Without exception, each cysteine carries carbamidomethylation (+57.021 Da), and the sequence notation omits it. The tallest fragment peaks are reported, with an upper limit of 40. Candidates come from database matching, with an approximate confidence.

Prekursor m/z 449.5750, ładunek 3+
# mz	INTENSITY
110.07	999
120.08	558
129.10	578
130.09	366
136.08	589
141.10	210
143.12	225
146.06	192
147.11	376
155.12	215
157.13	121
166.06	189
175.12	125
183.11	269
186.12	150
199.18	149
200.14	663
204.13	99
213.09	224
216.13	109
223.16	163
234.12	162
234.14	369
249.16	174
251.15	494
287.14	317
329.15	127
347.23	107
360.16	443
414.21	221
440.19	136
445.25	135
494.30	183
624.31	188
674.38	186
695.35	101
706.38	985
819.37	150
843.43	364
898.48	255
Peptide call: NLYLHPDFISK
Confidence in the match: very strong, 99%
Competing matches: -
Elemental formula: C64H95N15O17
Calculated mass: 1345.7030 Da
Error: +0.1 ppm
Bond coverage: 6 of 10
Residues whose order the peaks leave open: N1-L4, P6-D7
Assigned peaks: 147.11 = y1, 234.14 = y2, 347.23 = y3, 494.30 = y4, 706.38 = y6, 843.43 = y7, 129.10 = y1-H2O, 130.09 = y1-NH3, 216.13 = y2-H2O, 624.31 = b5-NH3, 200.14 = a2, 213.09 = int. PD, 223.16 = int. LH-CO, 251.15 = int. LH, 360.16 = int. PDF, 414.21 = int. YLH, 110.07 = H immonium, 120.08 = F immonium, 136.08 = Y immonium

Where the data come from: Species in the dataset: Spodoptera frugiperda and Trichoplusia ni. Sample conditions: strain: Sf21; material: cells; extract: tryptic peptides, high pH reversed-phase prefractionated; method: MaxQuant Andromeda peak list, HCD FTMS. The digest was prepared with trypsin. Note that fragments of known charge are reported as if singly charged.